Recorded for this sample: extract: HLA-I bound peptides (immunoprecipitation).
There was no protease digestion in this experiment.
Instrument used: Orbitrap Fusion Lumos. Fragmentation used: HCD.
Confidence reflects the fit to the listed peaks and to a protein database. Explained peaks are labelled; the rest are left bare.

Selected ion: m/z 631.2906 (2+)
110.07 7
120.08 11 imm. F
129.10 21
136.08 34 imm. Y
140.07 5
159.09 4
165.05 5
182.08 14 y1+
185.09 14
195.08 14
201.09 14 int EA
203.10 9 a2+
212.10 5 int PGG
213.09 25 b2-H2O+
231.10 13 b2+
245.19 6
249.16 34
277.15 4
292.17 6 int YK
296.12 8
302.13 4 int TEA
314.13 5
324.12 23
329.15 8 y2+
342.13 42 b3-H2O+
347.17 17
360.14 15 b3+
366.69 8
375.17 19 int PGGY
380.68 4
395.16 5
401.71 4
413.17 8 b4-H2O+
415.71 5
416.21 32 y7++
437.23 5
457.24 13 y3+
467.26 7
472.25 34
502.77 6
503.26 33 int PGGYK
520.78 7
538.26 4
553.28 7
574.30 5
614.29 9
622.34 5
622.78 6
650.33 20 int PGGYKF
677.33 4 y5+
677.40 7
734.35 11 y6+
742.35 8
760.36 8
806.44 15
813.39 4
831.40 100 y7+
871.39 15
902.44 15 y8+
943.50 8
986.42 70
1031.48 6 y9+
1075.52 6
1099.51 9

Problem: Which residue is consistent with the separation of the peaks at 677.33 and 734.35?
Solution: The gap amounts to 57.02; the matching residue is glycine (G) at residue mass 57.02.

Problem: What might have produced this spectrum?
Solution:
- ETEAPGGYKFY - 99%
Likely also present: YIDEQFERY (2+, m/z 631.79): 277.15 is b2+; 614.29 is y4+; 742.35 is y5+; 871.39 is y6+; 986.42 is y7+; 1099.51 is y8+